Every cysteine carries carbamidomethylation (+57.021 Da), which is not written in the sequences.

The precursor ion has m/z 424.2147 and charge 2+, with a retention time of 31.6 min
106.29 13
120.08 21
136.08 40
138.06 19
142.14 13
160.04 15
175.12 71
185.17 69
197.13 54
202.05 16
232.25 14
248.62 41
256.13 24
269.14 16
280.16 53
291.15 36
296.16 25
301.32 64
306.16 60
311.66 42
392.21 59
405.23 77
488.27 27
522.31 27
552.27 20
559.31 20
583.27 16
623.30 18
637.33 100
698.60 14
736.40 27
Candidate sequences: {"(pyro)-QLAM(ox)VMR": "99%"}
Modified residues: cyclisation to pyroglutamate on the N-terminus and oxidation on M4
Molecular formula: C35H62N10O10S2
Calculated monoisotopic mass: 846.4092 Da
Precursor error: +6.7 ppm
Bonds covered: 4 of 6
Source protein: Glia-derived nexin (SERPINE2, P07093)
Organism: Homo sapiens
Precursor neutral mass: 846.415 Da
Stretches of unproven order: Q1-A3
Identified fragments: 175.12 -> y1, 197.13 -> a2, 296.16 -> b3, 306.16 -> y2, 392.21 -> parent-CH4SO++, 405.23 -> y3, 488.27 -> y4-CH4SO, 552.27 -> y4, 559.31 -> y5-CH4SO

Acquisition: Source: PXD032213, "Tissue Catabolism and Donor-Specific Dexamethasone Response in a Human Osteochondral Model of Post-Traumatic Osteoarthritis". Material from Homo sapiens was analysed. Conditions of this sample: material: explant culture medium; clinical group: normal (Collins grade 0-1); treatment: mechanical injury + TNF-alpha/IL-6/sIL-6R; dose: 60% strain impact; 25 ng/mL TNF-alpha + 50 ng/mL IL-6 + 250 ng/mL sIL-6R; time: pooled medium days 3-21; medium: low-glucose phenol red-free DMEM. Digestion of the proteins employed trypsin. Setup: Q Exactive HF-X, HCD.